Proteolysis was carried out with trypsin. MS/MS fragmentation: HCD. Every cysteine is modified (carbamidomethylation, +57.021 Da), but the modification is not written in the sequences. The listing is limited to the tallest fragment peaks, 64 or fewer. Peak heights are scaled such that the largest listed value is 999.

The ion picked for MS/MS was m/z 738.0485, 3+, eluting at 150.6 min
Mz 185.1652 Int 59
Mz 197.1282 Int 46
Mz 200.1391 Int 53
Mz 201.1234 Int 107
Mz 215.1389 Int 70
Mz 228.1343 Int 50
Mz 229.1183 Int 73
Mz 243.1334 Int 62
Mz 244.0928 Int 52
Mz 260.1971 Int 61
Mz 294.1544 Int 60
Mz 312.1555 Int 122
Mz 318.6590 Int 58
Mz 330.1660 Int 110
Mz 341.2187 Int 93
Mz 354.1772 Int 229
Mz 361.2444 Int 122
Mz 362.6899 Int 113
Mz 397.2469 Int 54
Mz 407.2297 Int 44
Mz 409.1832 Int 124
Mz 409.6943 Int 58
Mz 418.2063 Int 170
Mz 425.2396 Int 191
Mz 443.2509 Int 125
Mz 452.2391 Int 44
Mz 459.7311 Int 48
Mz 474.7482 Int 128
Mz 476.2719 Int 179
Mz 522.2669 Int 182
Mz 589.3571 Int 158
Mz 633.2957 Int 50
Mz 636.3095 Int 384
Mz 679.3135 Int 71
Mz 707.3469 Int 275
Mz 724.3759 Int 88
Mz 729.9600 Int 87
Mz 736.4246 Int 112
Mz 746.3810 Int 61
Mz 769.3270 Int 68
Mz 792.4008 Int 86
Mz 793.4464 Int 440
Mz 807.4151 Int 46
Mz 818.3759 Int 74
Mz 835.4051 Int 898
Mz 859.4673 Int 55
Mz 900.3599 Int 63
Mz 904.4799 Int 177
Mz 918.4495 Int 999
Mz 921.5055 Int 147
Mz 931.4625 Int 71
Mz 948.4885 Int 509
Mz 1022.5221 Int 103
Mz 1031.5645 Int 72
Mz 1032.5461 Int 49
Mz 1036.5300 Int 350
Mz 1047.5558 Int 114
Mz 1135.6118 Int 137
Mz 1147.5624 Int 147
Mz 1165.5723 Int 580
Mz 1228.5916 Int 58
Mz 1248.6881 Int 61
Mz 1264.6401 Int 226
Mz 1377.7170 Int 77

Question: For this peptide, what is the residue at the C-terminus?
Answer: Lysine [K].

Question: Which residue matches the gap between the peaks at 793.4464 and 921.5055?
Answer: The distance between the peaks is 128.0591, which fits the residue mass of glutamine (Q), 128.0586.

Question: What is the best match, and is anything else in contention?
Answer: [Carbamyl]-LHDINAQLVEDQGFLDTLK (prob. 0.99)

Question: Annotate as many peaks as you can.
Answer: y(2) 260.20 | y(3) 361.24 | y(4) 476.27 | y(5) 589.36 | y(6) 736.42 | y(7) 793.45 | y(8) 921.51 | y(9) 1036.53 | y(10) 1165.57 | y(11) 1264.64 | y(12) 1377.72 | b(2) 294.15 | b(3) 409.18 | b(4) 522.27 | b(5) 636.31 | b(5)²⁺ 318.66 | b(6) 707.35 | b(6)²⁺ 354.18 | b(7) 835.41 | b(7)²⁺ 418.21 | b(8) 948.49 | b(8)²⁺ 474.75 | b(9) 1047.56 | y(8)-NH3 904.48 | y(10)-H2O 1147.56 | b(7)-NH3 818.38 | b(7)-NH3²⁺ 409.69 | b(8)-NH3 931.46 | a(7) 807.42 | internal TL-H2O 197.13 | internal IN-CO 200.14 | internal DI-CO 201.12 | internal TL 215.14 | internal IN 228.13 | internal DI 229.12 | internal DQ 244.09 | internal LDT-H2O 312.16 | internal LDT 330.17 | internal QLV 341.22 | internal LDTL 443.25